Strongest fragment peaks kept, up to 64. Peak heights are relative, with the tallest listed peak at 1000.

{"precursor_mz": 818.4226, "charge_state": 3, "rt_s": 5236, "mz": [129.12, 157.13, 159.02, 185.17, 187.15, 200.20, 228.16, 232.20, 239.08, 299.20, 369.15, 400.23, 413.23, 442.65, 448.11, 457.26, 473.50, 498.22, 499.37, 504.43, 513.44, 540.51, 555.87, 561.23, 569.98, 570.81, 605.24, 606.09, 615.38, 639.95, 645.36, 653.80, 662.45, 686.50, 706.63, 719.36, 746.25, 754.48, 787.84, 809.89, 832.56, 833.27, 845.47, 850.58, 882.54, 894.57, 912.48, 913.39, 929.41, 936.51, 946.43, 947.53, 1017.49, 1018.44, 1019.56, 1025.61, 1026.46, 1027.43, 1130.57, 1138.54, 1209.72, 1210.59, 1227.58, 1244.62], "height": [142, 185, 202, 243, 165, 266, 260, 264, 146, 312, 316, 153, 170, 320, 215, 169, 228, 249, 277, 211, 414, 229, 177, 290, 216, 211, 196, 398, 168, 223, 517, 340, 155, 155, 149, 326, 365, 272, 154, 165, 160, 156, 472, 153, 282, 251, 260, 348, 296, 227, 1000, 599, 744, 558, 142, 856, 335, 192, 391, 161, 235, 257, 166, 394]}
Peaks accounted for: 232.20 y2 | 369.15 y3 | 185.17 y3++ | 498.22 y4 | 645.36 y5 | 845.47 y7 | 946.43 y8 | 1017.49 y9 | 1130.57 y10 | 1244.62 y11 | 850.58 y16++ | 228.16 b3 | 912.48 b10 | 1025.61 b11 | 513.44 b11++ | 1138.54 b12 | 569.98 b12++ | 1209.72 b13 | 605.24 b13++ | 662.45 b14++ | 719.36 b15++ | 157.13 y1-H2O | 929.41 y8-NH3 | 1227.58 y11-NH3 | 200.20 a3 | 754.48 b16++ or b8 | 947.53 y8 M+1 | 1018.44 y9 M+1 | 1026.46 b11 M+1
Best match: LGGSSSHQSALLANLATSLFEHGR, probability 99%
Modified residues: none
Elemental formula: C105H169N33O35
Calculated mass: 2452.2459 Da
Error: +0.0 ppm
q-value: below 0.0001
Protein: Large ribosomal subunit protein bL17 (rplQ, A0QSL9)
Organism: Mycolicibacterium smegmatis
Residues whose order the peaks leave open: L1-G3, S4-Q8, S9-A10, S18-L19, G23-R24

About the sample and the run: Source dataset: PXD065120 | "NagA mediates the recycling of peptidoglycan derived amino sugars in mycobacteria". Sampled organism(s): Mycolicibacterium smegmatis. Conditions of this sample: material: whole cells; medium: Middlebrook 7H9; time: mid-exponential phase (OD600 0.8); genotype: wild type. The proteins underwent trypsin digestion. Mass spectrometer: Orbitrap Fusion. Low-resolution MS/MS; allow 0.5 m/z on fragment masses.